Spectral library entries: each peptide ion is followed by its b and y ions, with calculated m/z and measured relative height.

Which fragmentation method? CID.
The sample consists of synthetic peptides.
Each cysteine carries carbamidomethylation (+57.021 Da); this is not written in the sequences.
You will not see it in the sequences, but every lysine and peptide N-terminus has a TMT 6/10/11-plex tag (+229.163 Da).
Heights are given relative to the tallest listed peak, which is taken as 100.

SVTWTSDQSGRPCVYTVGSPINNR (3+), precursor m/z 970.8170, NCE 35
  m/z 1006.504 (I=100) "b7"
  m/z 1248.090 (I=49) "y22^2"
  m/z 952.973 (I=40) "y17^2"
  m/z 717.862 (I=33) "b11^2"
  m/z 1476.726 (I=33) "y13"
  m/z 1197.566 (I=30) "y21^2"
  m/z 1149.555 (I=28) "b19^2"
  m/z 1368.666 (I=28) "b23^2"
  m/z 757.395 (I=27) "y7"
  m/z 1104.527 (I=27) "y20^2"
  m/z 1297.624 (I=25) "y23^2"
  m/z 1379.674 (I=24) "y12"
  m/z 1106.039 (I=23) "b18^2"
  m/z 1027.994 (I=21) "b16^2"
  m/z 703.398 (I=20) "b4"
  m/z 1054.003 (I=18) "y19^2"
  m/z 1077.528 (I=18) "b17^2"
  m/z 1120.575 (I=18) "y10"
  m/z 517.318 (I=17) "b3"
  m/z 957.511 (I=17) "y9"
  m/z 804.445 (I=16) "b5"
  m/z 416.271 (I=14) "b2"
  m/z 613.342 (I=13) "y5"
  m/z 856.464 (I=13) "y8"
  m/z 846.404 (I=12) "b13^2"
  m/z 1134.563 (I=12) "b8"
  m/z 845.428 (I=11) "y15^2"
  m/z 891.477 (I=11) "b6"
  m/z 977.470 (I=11) "b15^2"
  m/z 1010.487 (I=11) "y18^2"
  m/z 317.202 (I=10) "b1"
  m/z 1254.623 (I=9) "b21^2"
  m/z 1311.645 (I=9) "b22^2"
  m/z 700.374 (I=8) "y6"
  m/z 888.944 (I=8) "y16^2"
  m/z 895.938 (I=8) "b14^2"
  m/z 1219.643 (I=7) "y11"
  m/z 1221.595 (I=7) "b9"
  m/z 816.917 (I=5) "y14^2"
  m/z 1278.616 (I=5) "b10"
  m/z 289.162 (I=3) "y2"
  m/z 1434.718 (I=3) "b11"
  m/z 403.205 (I=2) "y3"
  m/z 516.289 (I=2) "y4"
  m/z 738.867 (I=2) "y13^2"
  m/z 766.389 (I=2) "b12^2"
  m/z 690.340 (I=1) "y12^2"

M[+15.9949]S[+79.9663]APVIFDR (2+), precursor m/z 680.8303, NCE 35
  m/z 649.367 (I=100) "y5"
  m/z 817.457 (I=11) "y7"
  m/z 746.420 (I=4) "y6"
  m/z 1186.542 (I=3) "b8"
  m/z 437.214 (I=2) "y3"
  m/z 550.298 (I=2) "y4"
  m/z 924.446 (I=2) "b6"
  m/z 377.206 (I=1) "b1"
  m/z 544.204 (I=1) "b2"

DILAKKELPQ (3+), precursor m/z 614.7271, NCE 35
  m/z 843.514 (I=100) "y5"
  m/z 743.484 (I=62) "b7^2"
  m/z 800.026 (I=54) "b8^2"
  m/z 749.492 (I=32) "y9^2"
  m/z 600.889 (I=18) "y6^2"
  m/z 244.129 (I=16) "y2"
  m/z 486.256 (I=14) "y4"
  m/z 345.197 (I=13) "b1"
  m/z 571.365 (I=13) "b3"
  m/z 692.950 (I=10) "y8^2"
  m/z 678.963 (I=9) "b6^2"
  m/z 458.281 (I=8) "b2"
  m/z 500.334 (I=5) "b5^2"
  m/z 636.408 (I=5) "y7^2"
  m/z 357.213 (I=4) "y3"
  m/z 642.402 (I=4) "b4"
  m/z 848.552 (I=2) "b9^2"

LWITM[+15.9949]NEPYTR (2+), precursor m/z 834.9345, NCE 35
  m/z 536.283 (I=100) "y4"
  m/z 1133.586 (I=50) "b7"
  m/z 343.254 (I=33) "b1"
  m/z 529.334 (I=33) "b2"
  m/z 642.418 (I=33) "b3"
  m/z 1027.451 (I=17) "y8"
  m/z 1140.535 (I=17) "y9"
  m/z 1326.615 (I=17) "y10"

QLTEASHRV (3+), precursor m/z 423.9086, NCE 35
  m/z 498.278 (I=100) "y4"
  m/z 569.315 (I=74) "y5"
  m/z 701.403 (I=67) "b4"
  m/z 471.313 (I=59) "b2"
  m/z 411.246 (I=38) "y3"
  m/z 285.161 (I=35) "y5^2"
  m/z 572.361 (I=34) "b3"
  m/z 698.358 (I=34) "y6"
  m/z 358.229 (I=30) "b1"
  m/z 249.643 (I=22) "y4^2"
  m/z 206.127 (I=14) "y3^2"
  m/z 772.440 (I=14) "b5"
  m/z 400.206 (I=13) "y7^2"
  m/z 274.187 (I=12) "y2"
  m/z 349.683 (I=10) "y6^2"
  m/z 576.820 (I=7) "b8^2"
  m/z 799.406 (I=3) "y7"
  m/z 859.472 (I=3) "b6"

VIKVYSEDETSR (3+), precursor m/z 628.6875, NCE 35
  m/z 696.911 (I=100) "b8^2"
  m/z 761.432 (I=35) "b9^2"
  m/z 492.241 (I=34) "y4"
  m/z 778.412 (I=21) "y11^2"
  m/z 531.360 (I=20) "b5^2"
  m/z 400.294 (I=17) "b3^2"
  m/z 449.828 (I=17) "b4^2"
  m/z 493.707 (I=15) "y8^2"
  m/z 363.199 (I=11) "y3"
  m/z 811.956 (I=10) "b10^2"
  m/z 607.268 (I=9) "y5"
  m/z 639.397 (I=9) "b7^2"
  m/z 574.876 (I=8) "b6^2"
  m/z 855.472 (I=8) "b11^2"
  m/z 721.870 (I=7) "y10^2"
  m/z 329.239 (I=6) "b1"
  m/z 823.343 (I=6) "y7"
  m/z 986.406 (I=6) "y8"
  m/z 442.323 (I=3) "b2"
  m/z 736.311 (I=2) "y6"
  m/z 799.581 (I=2) "b3"
  m/z 1085.475 (I=2) "y9"

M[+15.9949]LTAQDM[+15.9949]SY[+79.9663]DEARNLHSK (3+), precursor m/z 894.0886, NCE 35
  m/z 592.341 (I=100) "y8^2"
  m/z 527.820 (I=65) "y7^2"
  m/z 905.460 (I=52) "b6"
  m/z 827.494 (I=39) "y5"
  m/z 463.308 (I=32) "y2"
  m/z 814.885 (I=28) "y11^2"
  m/z 1045.464 (I=28) "y15^2"
  m/z 600.367 (I=27) "y3"
  m/z 1109.479 (I=25) "b16^2"
  m/z 376.276 (I=22) "y1"
  m/z 790.433 (I=22) "b5"
  m/z 1040.950 (I=18) "b15^2"
  m/z 1095.988 (I=18) "y16^2"
  m/z 377.206 (I=16) "b1"
  m/z 1152.530 (I=16) "y17^2"
  m/z 713.451 (I=14) "y4"
  m/z 945.916 (I=14) "y13^2"
  m/z 591.337 (I=12) "b3"
  m/z 1009.946 (I=12) "y14^2"
  m/z 1497.584 (I=12) "b10"
  m/z 649.854 (I=11) "y9^2"
  m/z 927.386 (I=11) "b13^2"
  m/z 1183.674 (I=11) "y8"
  m/z 984.408 (I=10) "b14^2"
  m/z 662.374 (I=9) "b4"
  m/z 771.369 (I=9) "y10^2"
  m/z 492.301 (I=8) "y6^2"
  m/z 1054.632 (I=7) "y7"
  m/z 490.290 (I=6) "b2"
  m/z 1052.495 (I=5) "b7"
  m/z 1382.557 (I=5) "b9"
  m/z 414.250 (I=4) "y5^2"
  m/z 983.595 (I=4) "y6"
  m/z 1139.527 (I=4) "b8"
  m/z 1541.731 (I=4) "y10"
  m/z 1626.627 (I=4) "b11"
  m/z 1298.701 (I=3) "y9"
  m/z 1628.763 (I=2) "y11"
  m/z 357.229 (I=1) "y4^2"
  m/z 1697.664 (I=1) "b12"

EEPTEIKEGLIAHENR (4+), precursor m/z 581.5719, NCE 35
  m/z 792.948 (I=100) "b10^2"
  m/z 736.406 (I=80) "b9^2"
  m/z 626.300 (I=50) "y5"
  m/z 555.263 (I=40) "y4"
  m/z 679.042 (I=28) "b14^3"
  m/z 849.490 (I=24) "b11^2"
  m/z 885.008 (I=24) "b12^2"
  m/z 739.385 (I=22) "y6"
  m/z 643.374 (I=20) "b7^2"
  m/z 707.895 (I=20) "b8^2"
  m/z 698.399 (I=17) "y10^2"
  m/z 815.398 (I=16) "b5"
  m/z 488.255 (I=15) "b2"
  m/z 418.204 (I=14) "y3"
  m/z 278.135 (I=13) "y4^2"
  m/z 289.162 (I=12) "y2"
  m/z 754.941 (I=10) "y11^2"
  m/z 313.654 (I=9) "y5^2"
  m/z 370.196 (I=9) "y6^2"
  m/z 503.630 (I=9) "y11^3"
  m/z 455.249 (I=8) "y8^2"
  m/z 465.935 (I=7) "y10^3"
  m/z 636.028 (I=7) "b13^3"
  m/z 717.056 (I=6) "b15^3"
  m/z 686.356 (I=5) "b4"
  m/z 819.462 (I=5) "y12^2"
  m/z 909.490 (I=5) "y8"
  m/z 612.677 (I=4) "y14^3"
  m/z 852.469 (I=4) "y7"
  m/z 519.770 (I=3) "y9^2"
  m/z 546.644 (I=3) "y12^3"
  m/z 359.213 (I=2) "b1"
  m/z 426.738 (I=2) "y7^2"
  m/z 869.986 (I=2) "y13^2"
  m/z 1038.533 (I=2) "y9"
  m/z 175.119 (I=1) "y1"
  m/z 209.606 (I=1) "y3^2"
  m/z 918.512 (I=1) "y14^2"
  m/z 928.482 (I=1) "b6"